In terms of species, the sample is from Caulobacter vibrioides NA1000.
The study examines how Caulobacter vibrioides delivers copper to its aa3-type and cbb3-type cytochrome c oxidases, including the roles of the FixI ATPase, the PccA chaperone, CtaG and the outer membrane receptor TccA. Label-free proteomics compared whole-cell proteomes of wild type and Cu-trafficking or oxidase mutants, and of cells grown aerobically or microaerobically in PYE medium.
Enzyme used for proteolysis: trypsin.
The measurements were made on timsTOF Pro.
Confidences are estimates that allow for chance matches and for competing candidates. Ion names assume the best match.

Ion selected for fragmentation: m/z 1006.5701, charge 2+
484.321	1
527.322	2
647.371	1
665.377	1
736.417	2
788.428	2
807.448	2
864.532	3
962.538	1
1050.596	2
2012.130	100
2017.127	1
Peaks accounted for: y4 484.32 | y8 864.53 | y10 +GE 1050.60 | b5 527.32 | b10 962.54 | b8-18 788.43 | precursor 2012.13
Assignment: NIVLSHAAGVGEPSPVPVIR 0.60; else another sequence or form 0.40
Neutral mass: 2011.126 Da